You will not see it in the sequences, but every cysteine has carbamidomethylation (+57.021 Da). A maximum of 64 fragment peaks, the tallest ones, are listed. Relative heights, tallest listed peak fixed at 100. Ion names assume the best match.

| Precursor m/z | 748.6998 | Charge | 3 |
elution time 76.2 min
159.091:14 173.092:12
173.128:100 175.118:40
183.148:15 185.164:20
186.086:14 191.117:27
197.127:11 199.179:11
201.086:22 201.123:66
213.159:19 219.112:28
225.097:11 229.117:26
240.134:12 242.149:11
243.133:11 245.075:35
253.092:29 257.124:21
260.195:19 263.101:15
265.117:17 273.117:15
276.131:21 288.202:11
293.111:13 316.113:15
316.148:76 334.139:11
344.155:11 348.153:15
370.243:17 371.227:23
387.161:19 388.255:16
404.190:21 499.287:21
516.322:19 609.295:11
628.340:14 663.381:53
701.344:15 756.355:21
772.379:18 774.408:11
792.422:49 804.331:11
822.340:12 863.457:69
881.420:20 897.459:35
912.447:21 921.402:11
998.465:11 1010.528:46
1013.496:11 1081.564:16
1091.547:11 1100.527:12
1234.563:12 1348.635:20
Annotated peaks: a2 (173.128); b3 (316.148); y7 (863.457); b2 (201.123); y5 (663.381); y6 (792.422); y8 (1010.528); int DE (245.075); int AF (219.112); int AF-CO (191.117); int LD (229.117); y3-NH3 (371.227); int EA (201.086); int FQ (276.131); y4-NH3 (499.287); int FQQ (404.190); int QQ (257.124); y2 (260.195); b8 (772.379); y3-H2O (370.243); y3 (388.255); y9 (1081.564); int FD (263.101); b7 (701.344); int EAF (348.153); int DEA (316.113); int SGQ (273.117); int GQ (186.086); int EA-CO (173.092); b12 (1234.563); int AFD (334.139); int SGQA (344.155); y6-H2O (774.408); int QL (242.149)
Proposed sequence: SLDLSGQAFDEAFAEFQQLK
Confidence: 0.99
PTMs: none
Theoretical neutral mass: 2243.0746 Da
Precursor mass error: +1.3 ppm
Share of listed intensity explained: 66%
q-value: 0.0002
Neutral mass: 2243.078 Da
Stretches of unproven order: S1-L2, L4-Q7, F9-E11, F16-Q17, L19-K20

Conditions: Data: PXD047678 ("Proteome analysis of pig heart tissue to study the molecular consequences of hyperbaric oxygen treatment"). Derived from Sus scrofa domesticus. Sample conditions: material: heart tissue (left ventricle); treatment: control (normobaric ventilation); extract: Triton X-100 insoluble pellet (myofilaments). The protease used was trypsin. For these measurements the instrument was Q Exactive and fragmentation was done by HCD.